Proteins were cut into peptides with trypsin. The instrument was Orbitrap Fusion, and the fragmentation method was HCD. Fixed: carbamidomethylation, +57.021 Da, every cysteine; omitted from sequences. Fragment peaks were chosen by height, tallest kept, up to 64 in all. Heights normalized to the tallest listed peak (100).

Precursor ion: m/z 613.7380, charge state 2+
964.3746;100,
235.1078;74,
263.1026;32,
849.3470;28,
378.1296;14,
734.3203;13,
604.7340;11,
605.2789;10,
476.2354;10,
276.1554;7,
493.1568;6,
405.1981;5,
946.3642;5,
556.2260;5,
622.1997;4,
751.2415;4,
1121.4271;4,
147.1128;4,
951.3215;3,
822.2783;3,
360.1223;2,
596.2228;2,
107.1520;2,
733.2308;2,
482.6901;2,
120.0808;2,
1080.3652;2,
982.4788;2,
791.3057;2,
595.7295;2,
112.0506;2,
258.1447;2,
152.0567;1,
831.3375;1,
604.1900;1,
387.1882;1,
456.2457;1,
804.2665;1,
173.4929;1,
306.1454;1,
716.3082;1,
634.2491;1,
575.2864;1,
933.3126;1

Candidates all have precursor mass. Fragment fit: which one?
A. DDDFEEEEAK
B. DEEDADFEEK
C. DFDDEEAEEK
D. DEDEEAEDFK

The answer is C. Count the b and y ions that match: 9 for A, 7 for B, 18 for C and 4 for D.

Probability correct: 99%
Fragment matches: imm(F) at 120.0808, y1 at 147.1128, a2 at 235.1078, y2-H2O at 258.1447, b2 at 263.1026, y2 at 276.1554, b3-H2O at 360.1223, b3 at 378.1296, y3-H2O at 387.1882, y3 at 405.1981, y4 at 476.2354, y8++ at 482.6901, b4 at 493.1568, y9++ at 556.2260, b5-H2O at 604.1900, precursor-H2O++ at 604.7340, y5 at 605.2789, b5 at 622.1997, y6-H2O at 716.3082, b6-H2O at 733.2308, y6 at 734.3203, b6 at 751.2415, b7-H2O at 804.2665, b7 at 822.2783, y7-H2O at 831.3375, y7 at 849.3470, b8-H2O at 933.3126, y8-H2O at 946.3642, b8 at 951.3215, y8 at 964.3746, b9 at 1080.3652